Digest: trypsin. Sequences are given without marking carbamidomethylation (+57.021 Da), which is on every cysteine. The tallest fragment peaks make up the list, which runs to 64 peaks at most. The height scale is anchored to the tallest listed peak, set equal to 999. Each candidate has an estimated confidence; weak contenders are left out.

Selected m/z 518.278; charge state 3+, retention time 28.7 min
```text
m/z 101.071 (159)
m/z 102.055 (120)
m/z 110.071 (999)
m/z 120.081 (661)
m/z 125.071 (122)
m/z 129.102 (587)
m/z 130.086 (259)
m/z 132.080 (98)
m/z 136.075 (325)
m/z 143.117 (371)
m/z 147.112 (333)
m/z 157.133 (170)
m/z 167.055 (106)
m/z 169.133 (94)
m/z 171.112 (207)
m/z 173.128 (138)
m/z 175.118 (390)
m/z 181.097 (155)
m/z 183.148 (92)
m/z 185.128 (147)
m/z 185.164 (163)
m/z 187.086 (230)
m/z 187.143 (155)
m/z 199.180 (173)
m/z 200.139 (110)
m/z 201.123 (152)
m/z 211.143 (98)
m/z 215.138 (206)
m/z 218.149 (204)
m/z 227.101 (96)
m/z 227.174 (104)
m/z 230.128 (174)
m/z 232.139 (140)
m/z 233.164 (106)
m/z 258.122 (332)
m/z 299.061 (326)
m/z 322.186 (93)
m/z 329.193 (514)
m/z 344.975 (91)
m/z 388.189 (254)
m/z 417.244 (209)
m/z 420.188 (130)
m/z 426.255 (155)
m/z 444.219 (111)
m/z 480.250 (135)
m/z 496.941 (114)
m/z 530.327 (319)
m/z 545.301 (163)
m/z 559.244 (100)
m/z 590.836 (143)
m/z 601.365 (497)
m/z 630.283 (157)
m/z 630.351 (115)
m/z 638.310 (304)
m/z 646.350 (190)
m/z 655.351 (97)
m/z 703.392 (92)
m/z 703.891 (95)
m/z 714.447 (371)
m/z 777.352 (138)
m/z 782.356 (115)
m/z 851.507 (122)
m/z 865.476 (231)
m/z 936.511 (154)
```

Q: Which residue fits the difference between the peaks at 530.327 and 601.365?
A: gap=71.038; residue=alanine (A); residue mass=71.037

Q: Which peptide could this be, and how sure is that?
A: M[Oxidation]PQDTLHLALAQAK [almost certain]

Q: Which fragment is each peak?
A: 110.071 -> immonium H, 129.102 -> y1-H2O, 601.365 -> y6, 714.447 -> y7, 147.112 -> y1, 530.327 -> y5, 638.310 -> b6-CH4SO, 130.086 -> y1-NH3, 417.244 -> y4, 218.149 -> y2, 646.350 -> y12-NH3++, 101.071 -> immonium Q, 426.255 -> y8++, 181.097 -> b2-CH4SO, 201.123 -> y2-NH3, 590.836 -> y11++, 420.188 -> b7++, 851.507 -> y8, 496.941 -> precursor-CH4SO+++, 200.139 -> y2-H2O, 703.891 -> y13++ 13C, 322.186 -> internal HLA, 703.392 -> y13++